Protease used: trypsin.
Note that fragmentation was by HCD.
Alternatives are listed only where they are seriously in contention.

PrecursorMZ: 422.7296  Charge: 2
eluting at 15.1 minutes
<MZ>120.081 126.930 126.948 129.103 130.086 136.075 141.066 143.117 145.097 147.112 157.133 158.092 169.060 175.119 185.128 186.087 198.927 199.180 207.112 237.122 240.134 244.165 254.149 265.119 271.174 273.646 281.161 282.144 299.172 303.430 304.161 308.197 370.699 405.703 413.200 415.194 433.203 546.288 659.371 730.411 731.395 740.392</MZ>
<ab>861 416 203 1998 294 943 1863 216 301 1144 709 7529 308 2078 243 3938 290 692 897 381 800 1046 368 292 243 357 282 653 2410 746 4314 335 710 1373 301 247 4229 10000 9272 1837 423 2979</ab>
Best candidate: NALLEER
Chance of being right: 0.99
PTMs: none; Elemental formula: C35H61N11O13; Explained intensity: 71%; Backbone bonds with an ion: 6 of 6; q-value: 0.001; Precursor neutral mass: 843.445 Da; Order not shown by the fragments: none
Ions assigned: 157.133 = int(AL-CO); 158.092 = a2; 169.060 = b2-NH3; 175.119 = y1; 185.128 = int(AL); 186.087 = b2; 271.174 = a3; 273.646 = y4^2; 281.161 = b3-H2O; 282.144 = b3-NH3; 299.172 = b3; 304.161 = y2; 415.194 = y3-H2O; 433.203 = y3; 546.288 = y4; 659.371 = y5; 730.411 = y6